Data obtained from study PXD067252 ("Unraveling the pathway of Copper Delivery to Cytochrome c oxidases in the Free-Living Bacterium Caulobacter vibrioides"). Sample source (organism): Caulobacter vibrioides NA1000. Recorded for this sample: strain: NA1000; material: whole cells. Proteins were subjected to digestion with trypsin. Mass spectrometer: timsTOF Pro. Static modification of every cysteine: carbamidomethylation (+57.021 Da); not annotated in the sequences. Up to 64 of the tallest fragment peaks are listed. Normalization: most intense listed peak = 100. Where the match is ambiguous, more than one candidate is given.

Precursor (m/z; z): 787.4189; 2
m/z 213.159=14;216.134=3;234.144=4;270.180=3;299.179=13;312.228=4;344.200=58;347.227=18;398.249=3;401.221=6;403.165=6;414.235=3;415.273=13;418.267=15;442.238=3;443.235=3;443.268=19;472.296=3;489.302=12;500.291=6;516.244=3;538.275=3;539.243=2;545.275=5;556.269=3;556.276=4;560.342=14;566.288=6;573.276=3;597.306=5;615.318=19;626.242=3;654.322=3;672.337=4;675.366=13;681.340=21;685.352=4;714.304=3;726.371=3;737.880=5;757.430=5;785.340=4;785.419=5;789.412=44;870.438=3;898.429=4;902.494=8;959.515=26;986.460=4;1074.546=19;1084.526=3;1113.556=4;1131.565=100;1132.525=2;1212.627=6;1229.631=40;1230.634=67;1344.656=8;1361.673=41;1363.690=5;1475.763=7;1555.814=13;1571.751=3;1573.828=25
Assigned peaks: 234.14 y2 +SK; 347.23 y3 +L; 418.27 y4 +A; 489.30 y5 +A; 560.34 y6 +A; 675.37 y7 +D; 789.41 y8 +N; 902.49 y9 +L; 959.52 y10 +G; 1074.55 y11 +D; 1131.57 y12 +G; 566.29 y12^2; 1230.63 y13 +V; 1361.67 y14 +M; 681.34 y14^2; 737.88 y15^2 +L; 213.16 b2 +VL; 344.20 b3 +M; 443.27 b4 +V; 500.29 b5 +G; 615.32 b6 +D; 672.34 b7 +G; 785.42 b8 +L; 216.13 y2-18; 443.24 y9-17^2; 1113.56 y12-18; 1212.63 y13-18; 1344.66 y14-17; 597.31 b6-18; 654.32 b7-18; 415.27 a4; 472.30 a5; 757.43 a8; 1573.83 prec; 401.22 internal-LMVG; 403.17 internal-MVGD
Sequence: VLMVGDGLNDAAALSK
Estimated confidence: 99%
Modified residues: none
Molecular formula: C67H116N18O23S
Calculated mass: 1572.8181 Da
Mass error: +3.2 ppm
Bond coverage: 14 of 15
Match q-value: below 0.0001
Source protein: E1-E2 cation pump ATPase fixI (fixI, A0A0H3C6P0)
Neutral mass: 1572.823 Da